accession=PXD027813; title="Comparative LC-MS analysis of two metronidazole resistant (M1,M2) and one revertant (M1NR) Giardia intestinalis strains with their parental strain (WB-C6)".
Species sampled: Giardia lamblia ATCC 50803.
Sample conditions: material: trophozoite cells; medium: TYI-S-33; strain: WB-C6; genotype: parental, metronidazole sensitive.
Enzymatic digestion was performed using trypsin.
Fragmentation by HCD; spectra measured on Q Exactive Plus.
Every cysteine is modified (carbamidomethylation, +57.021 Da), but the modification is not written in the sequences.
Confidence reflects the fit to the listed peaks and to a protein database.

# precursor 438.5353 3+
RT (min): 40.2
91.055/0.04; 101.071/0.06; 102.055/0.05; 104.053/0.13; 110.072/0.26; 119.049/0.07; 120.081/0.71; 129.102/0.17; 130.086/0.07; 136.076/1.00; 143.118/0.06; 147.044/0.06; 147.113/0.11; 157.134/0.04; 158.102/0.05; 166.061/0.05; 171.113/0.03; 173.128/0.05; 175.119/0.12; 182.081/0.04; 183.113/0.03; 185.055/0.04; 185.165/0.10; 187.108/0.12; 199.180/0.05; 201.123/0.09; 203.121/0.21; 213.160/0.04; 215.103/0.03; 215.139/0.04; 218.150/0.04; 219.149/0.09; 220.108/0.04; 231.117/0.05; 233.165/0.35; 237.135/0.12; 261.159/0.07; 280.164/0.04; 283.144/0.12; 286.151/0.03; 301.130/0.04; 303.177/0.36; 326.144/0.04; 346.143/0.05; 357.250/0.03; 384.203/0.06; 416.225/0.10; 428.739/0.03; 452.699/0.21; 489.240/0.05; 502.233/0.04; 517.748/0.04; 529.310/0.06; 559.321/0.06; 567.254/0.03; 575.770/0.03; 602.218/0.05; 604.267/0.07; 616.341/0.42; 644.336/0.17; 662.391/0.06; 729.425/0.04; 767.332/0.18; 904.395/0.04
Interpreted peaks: 136.076 is immonium Y, 120.081 is immonium F, 303.177 is y(2), 110.072 is immonium H, 452.699 is y(7)^2, 767.332 is y(6), 175.119 is y(1), 283.144 is a(2), 237.135 is internal VH, 604.267 is y(5), 384.203 is internal FVH, 101.071 is immonium Q, 489.240 is y(4), 301.130 is internal HY, 904.395 is y(7), 502.233 is y(8)^2, 575.770 is y(9)^2, 567.254 is y(9)-NH3^2, 286.151 is y(2)-NH3
Possible peptides:
1. YFVHYDADQR: 99%
Mods: none
Molecular formula: C60H80N16O18
Calculated mass: 1312.5836 Da
Share of listed intensity explained: 49%
Bond coverage: 8 of 9
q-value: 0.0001
Protein's organism: Giardia intestinalis
Order not fixed by the main ion series: A7-D8